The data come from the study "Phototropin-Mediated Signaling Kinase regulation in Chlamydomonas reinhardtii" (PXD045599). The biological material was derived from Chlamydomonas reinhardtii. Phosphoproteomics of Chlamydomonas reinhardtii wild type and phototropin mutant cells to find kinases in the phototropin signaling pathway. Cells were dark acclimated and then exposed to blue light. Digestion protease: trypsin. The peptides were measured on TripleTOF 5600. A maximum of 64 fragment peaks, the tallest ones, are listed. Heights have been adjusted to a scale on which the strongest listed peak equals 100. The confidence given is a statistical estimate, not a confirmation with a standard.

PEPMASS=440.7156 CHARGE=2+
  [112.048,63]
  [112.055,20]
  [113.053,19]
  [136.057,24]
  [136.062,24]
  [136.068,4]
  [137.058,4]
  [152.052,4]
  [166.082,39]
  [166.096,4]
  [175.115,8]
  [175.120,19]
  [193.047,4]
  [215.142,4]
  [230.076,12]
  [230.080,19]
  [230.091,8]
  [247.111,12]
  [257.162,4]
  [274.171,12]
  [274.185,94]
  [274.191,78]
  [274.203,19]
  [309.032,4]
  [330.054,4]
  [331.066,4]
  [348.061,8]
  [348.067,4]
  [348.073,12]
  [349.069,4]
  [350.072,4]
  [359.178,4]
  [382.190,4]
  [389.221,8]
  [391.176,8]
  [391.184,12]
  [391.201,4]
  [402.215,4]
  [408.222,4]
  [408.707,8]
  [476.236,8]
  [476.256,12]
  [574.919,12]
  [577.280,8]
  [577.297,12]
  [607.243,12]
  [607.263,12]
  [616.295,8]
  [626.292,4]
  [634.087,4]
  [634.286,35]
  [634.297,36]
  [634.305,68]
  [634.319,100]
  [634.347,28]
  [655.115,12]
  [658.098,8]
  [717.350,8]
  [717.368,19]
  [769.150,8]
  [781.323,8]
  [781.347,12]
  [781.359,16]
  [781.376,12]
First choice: VM[+15.9949]GTSDVR (high, 99%)
Mods: oxidation on M2; Elemental formula: C34H61N11O14S; Calculated monoisotopic mass: 879.4120 Da; Bonds covered: 7 of 7; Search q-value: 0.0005
Peak labels:
175.120: y1
274.185: y2
389.221: y3
476.256: y4
577.297: y5
634.319: y6
781.347: y7
391.176: y7++
247.111: b2
607.243: b6
257.162: y2-NH3
616.295: y6-H2O